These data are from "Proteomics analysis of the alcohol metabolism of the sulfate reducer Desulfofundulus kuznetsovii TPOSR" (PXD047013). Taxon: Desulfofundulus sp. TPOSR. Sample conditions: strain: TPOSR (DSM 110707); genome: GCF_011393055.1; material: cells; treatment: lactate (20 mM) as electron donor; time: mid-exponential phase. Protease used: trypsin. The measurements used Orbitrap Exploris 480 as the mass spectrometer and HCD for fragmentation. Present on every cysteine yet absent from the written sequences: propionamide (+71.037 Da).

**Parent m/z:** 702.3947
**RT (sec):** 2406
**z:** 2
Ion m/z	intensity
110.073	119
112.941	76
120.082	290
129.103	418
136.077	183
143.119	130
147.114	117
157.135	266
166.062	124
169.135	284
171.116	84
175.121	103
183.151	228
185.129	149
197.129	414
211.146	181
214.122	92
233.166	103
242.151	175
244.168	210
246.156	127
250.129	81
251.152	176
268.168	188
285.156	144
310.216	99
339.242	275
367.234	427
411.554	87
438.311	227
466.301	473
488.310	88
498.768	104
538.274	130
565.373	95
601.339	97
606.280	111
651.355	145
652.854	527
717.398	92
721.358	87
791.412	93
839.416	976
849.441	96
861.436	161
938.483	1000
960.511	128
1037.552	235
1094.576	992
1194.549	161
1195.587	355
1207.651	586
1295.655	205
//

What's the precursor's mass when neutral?
1402.775 Da, i.e. (m/z − 1.00728) × 2.

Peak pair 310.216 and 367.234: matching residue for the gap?
The distance between the peaks is 57.018, which fits the residue mass of glycine (G), 57.021.

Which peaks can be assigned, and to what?
  136.077 imm. Y
  169.135 a2
  175.121 y1
  183.151 internal PL-CO
  197.129 b2
  211.146 internal PL
  246.156 y2
  268.168 internal PLG
  310.216 b3
  339.242 a4
  367.234 b4
  438.311 a5
  466.301 b5
  538.274 y4
  565.373 b6
  651.355 y5
  652.854 y12²⁺
  839.416 y7
  938.483 y8
  1037.552 y9
  1094.576 y10
  1207.651 y11

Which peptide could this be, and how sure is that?
VPLGVVGMIYEAR (confident)

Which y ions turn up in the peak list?
y1, y2, y4, y5, y7, y8, y9, y10, y11 and y12.

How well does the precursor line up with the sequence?
The expected m/z is 702.3894, making the error +7.5 ppm.

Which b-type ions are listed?
b2, b3, b4, b5 and b6.